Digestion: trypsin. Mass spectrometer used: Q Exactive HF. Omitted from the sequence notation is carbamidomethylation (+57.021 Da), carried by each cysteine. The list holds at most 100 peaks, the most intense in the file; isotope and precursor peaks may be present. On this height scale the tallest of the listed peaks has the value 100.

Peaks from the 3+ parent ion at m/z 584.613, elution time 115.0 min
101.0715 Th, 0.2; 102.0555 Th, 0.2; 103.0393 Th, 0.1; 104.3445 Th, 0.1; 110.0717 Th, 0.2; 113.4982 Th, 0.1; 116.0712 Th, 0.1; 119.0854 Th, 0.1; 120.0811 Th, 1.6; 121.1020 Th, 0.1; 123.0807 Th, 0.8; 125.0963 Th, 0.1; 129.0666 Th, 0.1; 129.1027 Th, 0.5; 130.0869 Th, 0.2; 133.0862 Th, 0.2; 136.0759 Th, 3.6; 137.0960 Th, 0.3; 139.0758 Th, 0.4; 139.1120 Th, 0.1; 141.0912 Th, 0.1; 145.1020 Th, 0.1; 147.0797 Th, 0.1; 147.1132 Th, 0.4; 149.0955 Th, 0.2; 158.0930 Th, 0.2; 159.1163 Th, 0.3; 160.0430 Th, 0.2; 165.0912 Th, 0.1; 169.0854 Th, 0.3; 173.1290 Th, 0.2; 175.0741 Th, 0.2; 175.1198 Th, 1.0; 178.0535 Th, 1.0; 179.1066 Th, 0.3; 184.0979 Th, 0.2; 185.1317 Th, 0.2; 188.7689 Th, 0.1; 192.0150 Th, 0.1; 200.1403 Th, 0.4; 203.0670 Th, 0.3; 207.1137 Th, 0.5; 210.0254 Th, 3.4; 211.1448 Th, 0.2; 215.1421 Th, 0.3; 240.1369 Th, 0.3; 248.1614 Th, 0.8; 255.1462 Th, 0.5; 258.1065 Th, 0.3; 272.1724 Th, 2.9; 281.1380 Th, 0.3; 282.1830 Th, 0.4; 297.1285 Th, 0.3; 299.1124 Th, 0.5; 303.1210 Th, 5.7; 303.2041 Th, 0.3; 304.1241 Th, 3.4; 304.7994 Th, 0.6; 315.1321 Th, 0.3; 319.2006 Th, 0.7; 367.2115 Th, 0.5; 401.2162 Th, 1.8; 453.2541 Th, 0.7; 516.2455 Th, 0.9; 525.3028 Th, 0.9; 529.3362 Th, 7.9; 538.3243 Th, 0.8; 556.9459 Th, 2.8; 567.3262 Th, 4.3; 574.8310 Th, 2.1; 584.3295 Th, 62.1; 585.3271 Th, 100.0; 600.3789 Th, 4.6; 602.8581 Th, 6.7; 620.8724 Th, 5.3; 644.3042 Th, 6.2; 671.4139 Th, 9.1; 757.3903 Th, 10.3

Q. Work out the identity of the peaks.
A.
y6	757.39
y5	644.30
y2	272.17
y3	401.22
immonium F	120.08
y1	175.12
y4	516.25
y2-NH3	255.15
GEQ internal	315.13
b2	203.07
immonium E	102.06
immonium Q	101.07
y1-NH3	158.09
a2	175.07

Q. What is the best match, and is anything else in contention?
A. SDFFGEQALLQDEPR, 99%

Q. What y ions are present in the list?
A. y1, y2, y3, y4, y5 and y6.

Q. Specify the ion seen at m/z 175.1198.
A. The annotation at m/z 175.1198 is y1, which stands for the last residue (R), charge 1+.

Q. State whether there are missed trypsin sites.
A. Zero missed sites.